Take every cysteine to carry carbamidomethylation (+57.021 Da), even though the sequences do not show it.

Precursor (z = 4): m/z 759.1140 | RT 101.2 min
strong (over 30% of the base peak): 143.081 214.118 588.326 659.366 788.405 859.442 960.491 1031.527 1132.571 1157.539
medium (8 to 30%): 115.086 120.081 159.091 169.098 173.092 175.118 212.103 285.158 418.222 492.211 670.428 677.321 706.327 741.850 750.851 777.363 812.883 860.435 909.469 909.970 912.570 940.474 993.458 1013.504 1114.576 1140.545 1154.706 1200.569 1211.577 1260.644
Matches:
  AAAAEAFPHYQPVMSAMQTATAEAGLWGR (very high, 99%)
Modifications: none; Calculated monoisotopic mass: 3032.4273 Da; Precursor mass error: -0.1 ppm; Explained intensity: 74%; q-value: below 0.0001
Fragment assignments: a2 115.086, imm F 120.081, b2 143.081, imm W 159.091, internal TA 173.092, y1 175.118, b3 214.118, b4 285.158, y3 418.222, y5 588.326, y6 659.366, b15-H2O++ 777.363, y7 788.405, b16-H2O++ 812.883, y8 859.442, y9 960.491, b19-NH3++ 993.458, y10-H2O 1013.504, y10 1031.527, y11-H2O 1114.576, y11 1132.571, b11 1157.539, y12 1260.644

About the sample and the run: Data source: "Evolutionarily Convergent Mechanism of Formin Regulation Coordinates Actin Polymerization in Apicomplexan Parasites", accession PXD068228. Organism of origin: Toxoplasma gondii ME49. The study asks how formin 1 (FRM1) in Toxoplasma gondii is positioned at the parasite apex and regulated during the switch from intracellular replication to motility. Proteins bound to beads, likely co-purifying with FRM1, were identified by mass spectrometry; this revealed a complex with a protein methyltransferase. The sample: strain: ME49; extract: in-gel tryptic digest. The digesting enzyme was trypsin. The instrument in this experiment was Orbitrap Eclipse.